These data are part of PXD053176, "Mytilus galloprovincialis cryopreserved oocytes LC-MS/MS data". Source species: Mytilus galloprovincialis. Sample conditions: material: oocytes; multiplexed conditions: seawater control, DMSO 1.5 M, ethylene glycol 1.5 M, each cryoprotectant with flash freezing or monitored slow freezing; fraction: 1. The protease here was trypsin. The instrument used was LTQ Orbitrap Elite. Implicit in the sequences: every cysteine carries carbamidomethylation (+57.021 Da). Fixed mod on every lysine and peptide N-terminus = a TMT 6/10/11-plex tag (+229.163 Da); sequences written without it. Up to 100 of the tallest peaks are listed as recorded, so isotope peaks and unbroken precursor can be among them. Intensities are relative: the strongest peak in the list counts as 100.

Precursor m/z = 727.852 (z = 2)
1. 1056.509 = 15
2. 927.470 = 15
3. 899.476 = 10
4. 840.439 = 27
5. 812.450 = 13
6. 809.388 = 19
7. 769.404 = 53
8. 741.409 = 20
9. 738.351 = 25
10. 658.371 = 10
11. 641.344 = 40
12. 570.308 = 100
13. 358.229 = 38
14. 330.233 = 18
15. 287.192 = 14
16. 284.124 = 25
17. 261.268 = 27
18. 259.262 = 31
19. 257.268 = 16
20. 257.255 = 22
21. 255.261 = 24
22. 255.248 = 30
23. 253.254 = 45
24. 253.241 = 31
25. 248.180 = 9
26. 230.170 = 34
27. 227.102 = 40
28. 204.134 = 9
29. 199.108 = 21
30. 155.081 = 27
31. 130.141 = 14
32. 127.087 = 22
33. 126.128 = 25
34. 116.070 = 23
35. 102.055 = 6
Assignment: GAPDAQASEGPEP
Confidence: 99%
Formula: C58[13C]4H96N15[15N]O24
Calculated monoisotopic mass: 1453.6888 Da
Matched intensity: 65%
Backbone bonds with an ion: 9 of 12
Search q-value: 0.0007
Protein: T-complex protein 1 subunit gamma (MGAL_10B045518, A0A8B6E7D7)
Taxon: Mytilus galloprovincialis
Neutral mass: 1453.689 Da
Stretches of unproven order: P3-D4, G10-E12
Marked peaks: 102.055: immonium E; 116.070: y1+; 126.128: reporter; 127.087: internal-GP-CO; 130.141: reporter; 155.081: internal-GP; 227.102: y2-H2O+; 230.170: tag ion; 284.124: internal-APD; 287.192: b1+; 330.233: a2+; 358.229: b2+; 570.308: b4+; 641.344: b5+; 741.409: a6+; 769.404: b6+; 812.450: a7+; 840.439: b7+; 899.476: a8+; 927.470: b8+; 1056.509: b9+